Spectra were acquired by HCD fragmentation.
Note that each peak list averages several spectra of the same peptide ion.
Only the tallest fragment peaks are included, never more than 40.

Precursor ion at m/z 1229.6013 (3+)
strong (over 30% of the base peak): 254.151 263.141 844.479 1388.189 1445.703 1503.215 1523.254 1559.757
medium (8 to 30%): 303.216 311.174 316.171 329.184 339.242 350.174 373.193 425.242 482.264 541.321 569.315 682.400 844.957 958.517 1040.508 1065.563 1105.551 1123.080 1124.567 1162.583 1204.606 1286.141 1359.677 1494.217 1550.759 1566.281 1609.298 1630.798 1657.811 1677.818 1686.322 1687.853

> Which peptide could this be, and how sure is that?
MAIGPVIDN[Deamidated]GFYYDVDLDRTLTQEDVEALEKR (confidence 99%)

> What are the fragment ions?
254.151 is int. GPV | 303.216 is y2 | 316.171 is b3 | 373.193 is b4 | 425.242 is int. PVID | 541.321 is a6 | 569.315 is b6 | 682.400 is b7 | 958.517 is y16^2 | 1065.563 is y18^2 | 1123.080 is y19^2 | 1124.567 is y29^3 | 1204.606 is y20^2 | 1286.141 is y21^2 | 1359.677 is y22^2 | 1388.189 is y23^2 | 1445.703 is y24^2 | 1494.217 is y25-H2O^2 | 1503.215 is y25^2 | 1550.759 is y26-H2O^2 | 1559.757 is y26^2 | 1609.298 is y27^2 | 1657.811 is y28^2 | 1677.818 is y29-NH3^2 | 1686.322 is y29^2